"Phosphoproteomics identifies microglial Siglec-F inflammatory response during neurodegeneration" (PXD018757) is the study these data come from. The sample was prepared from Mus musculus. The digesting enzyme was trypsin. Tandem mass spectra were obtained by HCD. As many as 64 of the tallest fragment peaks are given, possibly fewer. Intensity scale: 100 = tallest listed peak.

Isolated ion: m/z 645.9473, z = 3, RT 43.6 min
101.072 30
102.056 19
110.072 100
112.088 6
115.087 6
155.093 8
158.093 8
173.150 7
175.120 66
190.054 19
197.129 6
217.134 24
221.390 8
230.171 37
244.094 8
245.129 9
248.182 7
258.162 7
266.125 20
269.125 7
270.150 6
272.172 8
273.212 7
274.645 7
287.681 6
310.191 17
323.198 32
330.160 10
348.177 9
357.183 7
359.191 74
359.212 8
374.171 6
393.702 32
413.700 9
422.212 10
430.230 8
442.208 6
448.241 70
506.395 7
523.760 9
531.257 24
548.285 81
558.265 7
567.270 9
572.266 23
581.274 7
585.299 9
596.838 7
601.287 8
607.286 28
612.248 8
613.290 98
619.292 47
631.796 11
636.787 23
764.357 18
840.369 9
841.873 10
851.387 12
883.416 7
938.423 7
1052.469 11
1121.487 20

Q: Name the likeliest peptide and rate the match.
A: (+229.16)-ERSDS(+79.97)GGSSSEPFER (almost certain)

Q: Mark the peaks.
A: 175.120 is y1, 548.285 is y4, 274.645 is y4²⁺, 764.357 is y6, 851.387 is y7, 938.423 is y8, 1052.469 is y10, 359.212 is b1, 258.162 is b2²⁺, 359.191 is b4²⁺, 158.093 is y1-NH3, 531.257 is y4-NH3, 330.160 is y5-H2O²⁺, 374.171 is y6-NH3²⁺, 1121.487 is y11-H3PO4, 393.702 is b5-H3PO4²⁺, 422.212 is b6-H3PO4²⁺, 581.274 is b10-H3PO4²⁺, 613.290 is prec-H3PO4³⁺, 217.134 is int PF-CO, 245.129 is int PF, 102.056 is imm(E), 112.088 is imm(R-NH3), 230.171 is whole tag

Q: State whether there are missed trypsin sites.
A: Uncut after R2; total 1.